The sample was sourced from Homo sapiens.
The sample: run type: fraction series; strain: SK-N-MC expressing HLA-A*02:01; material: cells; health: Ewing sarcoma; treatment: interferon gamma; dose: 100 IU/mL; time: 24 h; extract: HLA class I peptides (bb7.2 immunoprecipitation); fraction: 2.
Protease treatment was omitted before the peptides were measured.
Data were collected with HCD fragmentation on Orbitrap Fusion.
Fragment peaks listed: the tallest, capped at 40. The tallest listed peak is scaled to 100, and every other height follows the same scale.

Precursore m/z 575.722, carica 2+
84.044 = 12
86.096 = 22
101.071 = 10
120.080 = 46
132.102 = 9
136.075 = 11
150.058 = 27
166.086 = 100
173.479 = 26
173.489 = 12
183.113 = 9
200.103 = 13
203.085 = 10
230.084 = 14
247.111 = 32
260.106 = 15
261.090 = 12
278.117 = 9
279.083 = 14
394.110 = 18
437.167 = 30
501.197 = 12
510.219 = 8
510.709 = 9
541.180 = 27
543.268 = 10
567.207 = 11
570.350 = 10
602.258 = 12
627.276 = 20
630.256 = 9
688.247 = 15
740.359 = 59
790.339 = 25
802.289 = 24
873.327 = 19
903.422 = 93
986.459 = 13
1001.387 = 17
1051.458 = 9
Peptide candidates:
1) M[Oxidation]MDFFNAQM: moderate, 75%
2) MM[Oxidation]DFFNAQM: very weak, 25%
The doubt is over which residue is modified.
Organism: Homo sapiens; Measured neutral mass: 1149.429 Da
Fragment assignments under the best match: 84.044 is immonium Q-NH3; 101.071 is immonium Q; 120.080 is immonium F; 150.058 is y1; 260.106 is y2-H2O; 261.090 is y2-NH3; 278.117 is y2; 279.083 is b2; 394.110 is b3; 541.180 is b4; 567.207 is parent-NH3++; 688.247 is b5; 802.289 is b6; 873.327 is b7; 1001.387 is b8